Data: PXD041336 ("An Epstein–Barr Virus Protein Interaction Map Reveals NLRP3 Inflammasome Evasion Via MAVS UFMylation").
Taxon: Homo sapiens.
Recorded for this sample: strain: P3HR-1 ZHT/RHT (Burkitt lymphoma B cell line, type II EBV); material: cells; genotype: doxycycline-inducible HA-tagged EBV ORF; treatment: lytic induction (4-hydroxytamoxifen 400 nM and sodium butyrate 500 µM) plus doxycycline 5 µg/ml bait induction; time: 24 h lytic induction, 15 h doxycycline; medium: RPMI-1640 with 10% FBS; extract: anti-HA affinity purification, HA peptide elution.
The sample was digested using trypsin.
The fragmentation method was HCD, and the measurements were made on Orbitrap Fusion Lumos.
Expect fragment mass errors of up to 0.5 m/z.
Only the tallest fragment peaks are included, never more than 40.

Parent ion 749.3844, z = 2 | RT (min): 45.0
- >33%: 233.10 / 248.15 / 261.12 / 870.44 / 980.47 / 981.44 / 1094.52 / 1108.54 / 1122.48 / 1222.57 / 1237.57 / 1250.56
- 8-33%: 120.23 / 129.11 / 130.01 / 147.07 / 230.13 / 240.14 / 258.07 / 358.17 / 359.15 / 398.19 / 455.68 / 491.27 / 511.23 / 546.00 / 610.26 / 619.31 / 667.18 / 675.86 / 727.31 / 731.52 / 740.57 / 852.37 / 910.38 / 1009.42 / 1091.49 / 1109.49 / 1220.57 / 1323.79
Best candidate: KEHHSPHGPTRSK [tentative, 60%]; or KASPEPPDSAEGALK with an M+1 precursor [speculative, 5%]
More than one sequence is compatible with the scan.
Observed mass: 1496.754 Da
Annotation (top candidate):
- 1108.54: b10
- 740.57: precursor-H2O 2+
- 147.07: y1
- 129.11: y1-H2O
- 910.38: b8
- 619.31: b5
- 491.27: y4
- 455.68: b8 2+
- 240.14: b2-H2O
- 230.13: a2
- 1091.49: b10-NH3
- 258.07: b2
- 1109.49: b10 13C